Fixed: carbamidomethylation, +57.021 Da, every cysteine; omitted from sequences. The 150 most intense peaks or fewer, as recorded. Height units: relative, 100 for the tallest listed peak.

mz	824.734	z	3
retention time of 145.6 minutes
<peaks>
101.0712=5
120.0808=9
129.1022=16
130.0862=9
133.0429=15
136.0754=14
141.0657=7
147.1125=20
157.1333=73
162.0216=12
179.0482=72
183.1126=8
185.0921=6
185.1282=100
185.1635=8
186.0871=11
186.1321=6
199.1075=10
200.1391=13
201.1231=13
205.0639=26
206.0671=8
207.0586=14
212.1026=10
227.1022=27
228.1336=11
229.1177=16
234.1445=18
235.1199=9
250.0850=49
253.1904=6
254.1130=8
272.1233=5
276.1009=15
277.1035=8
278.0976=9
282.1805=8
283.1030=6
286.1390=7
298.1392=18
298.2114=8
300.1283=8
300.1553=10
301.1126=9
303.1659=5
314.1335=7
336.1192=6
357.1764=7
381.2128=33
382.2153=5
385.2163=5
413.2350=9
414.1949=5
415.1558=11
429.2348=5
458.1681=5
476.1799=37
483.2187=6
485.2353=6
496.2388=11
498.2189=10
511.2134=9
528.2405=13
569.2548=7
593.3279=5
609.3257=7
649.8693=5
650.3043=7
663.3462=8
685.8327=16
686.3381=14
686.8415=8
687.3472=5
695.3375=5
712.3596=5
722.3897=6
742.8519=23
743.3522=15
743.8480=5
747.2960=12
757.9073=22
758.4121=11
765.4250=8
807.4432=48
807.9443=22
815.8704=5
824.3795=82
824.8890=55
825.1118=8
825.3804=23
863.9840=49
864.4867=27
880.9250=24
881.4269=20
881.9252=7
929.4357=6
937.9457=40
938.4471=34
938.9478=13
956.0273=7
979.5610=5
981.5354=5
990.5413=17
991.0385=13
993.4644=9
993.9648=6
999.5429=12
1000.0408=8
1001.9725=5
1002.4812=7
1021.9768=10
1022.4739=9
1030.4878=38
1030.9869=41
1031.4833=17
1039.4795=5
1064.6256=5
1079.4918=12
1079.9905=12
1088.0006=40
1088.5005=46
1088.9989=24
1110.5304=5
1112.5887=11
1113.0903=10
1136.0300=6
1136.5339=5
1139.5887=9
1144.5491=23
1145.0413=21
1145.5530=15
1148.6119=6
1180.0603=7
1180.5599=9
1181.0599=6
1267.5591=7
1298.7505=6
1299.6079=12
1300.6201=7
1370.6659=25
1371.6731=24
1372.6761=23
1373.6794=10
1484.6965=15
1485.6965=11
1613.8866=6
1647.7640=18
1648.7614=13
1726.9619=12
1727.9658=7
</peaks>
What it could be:
  LALDGQNIYNACCTLRIDFSK (prob. 99%)
Mods: only the fixed ones; Monoisotopic mass: 2471.1937 Da; Explained intensity: 59%; Backbone bonds with an ion: 19 of 20; Organism: Homo sapiens
Peak labels: 101.0712 = imm Q; 120.0808 = imm F; 129.1022 = y1-H2O; 130.0862 = y1-NH3; 133.0429 = imm C(cam); 136.0754 = imm Y; 147.1125 = y1; 157.1333 = a2; 185.1282 = b2; 186.0871 = int. GQ; 186.1321 = b2 13C; 200.1391 = int. NI-CO; 201.1231 = int. LD-CO; 228.1336 = int. NI; 229.1177 = int. LD; 234.1445 = y2; 286.1390 = int. LDG; 298.2114 = b3; 300.1283 = int. GQN; 300.1553 = int. ALD; 301.1126 = int. DGQ; 357.1764 = int. ALDG; 381.2128 = y3; 382.2153 = y3 13C; 385.2163 = int. RID; 413.2350 = b4; 414.1949 = int. LDGQ; 415.1558 = int. DGQN; 496.2388 = y4; 609.3257 = y5; 650.3043 = y10++; 685.8327 = y11++; 686.3381 = y11++ 13C; 686.8415 = y11++ 13C2; 687.3472 = y11++ 13C3; 695.3375 = b7-NH3; 712.3596 = b7; 742.8519 = y12++; 743.3522 = y12++ 13C; 743.8480 = y12++ 13C2; 765.4250 = y6; 807.4432 = b8-H2O; 815.8704 = y13-NH3++; 880.9250 = y14++; 881.4269 = y14++ 13C; 881.9252 = y14++ 13C2; 929.4357 = y15-NH3++; 937.9457 = y15++; 938.4471 = y15++ 13C; 938.9478 = y15++ 13C2; 979.5610 = y8; 993.4644 = y16-NH3++; 993.9648 = y16-NH3++ 13C; 1001.9725 = y16++; 1002.4812 = y16++ 13C; 1021.9768 = y17-NH3++; 1022.4739 = y17-NH3++ 13C; 1030.4878 = y17++; 1030.9869 = y17++ 13C; 1031.4833 = y17++ 13C2; 1079.4918 = y18-NH3++; 1079.9905 = y18-NH3++ 13C; 1088.0006 = y18++; 1088.5005 = y18++ 13C; 1088.9989 = y18++ 13C2; 1136.0300 = y19-NH3++; 1136.5339 = y19-NH3++ 13C; 1139.5887 = y9; 1144.5491 = y19++; 1145.0413 = y19++ 13C; 1145.5530 = y19++ 13C2; 1180.0603 = y20++; 1180.5599 = y20++ 13C; 1181.0599 = y20++ 13C2; 1299.6079 = y10; 1300.6201 = y10 13C; 1370.6659 = y11; 1371.6731 = y11 13C; 1372.6761 = y11 13C2; 1373.6794 = y11 13C3; 1484.6965 = y12; 1485.6965 = y12 13C; 1647.7640 = y13; 1648.7614 = y13 13C

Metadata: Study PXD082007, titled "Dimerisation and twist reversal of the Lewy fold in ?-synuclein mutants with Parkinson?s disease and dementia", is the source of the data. Species sampled: Homo sapiens. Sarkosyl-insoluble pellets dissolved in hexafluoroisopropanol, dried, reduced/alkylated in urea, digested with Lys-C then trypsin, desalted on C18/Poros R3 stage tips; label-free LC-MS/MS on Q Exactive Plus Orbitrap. The sample: material: brain; extract: sarkosyl-insoluble fraction; method: label-free LC-MS/MS, Q Exactive Plus. Proteins were subjected to digestion with trypsin. Method used for fragmentation: HCD.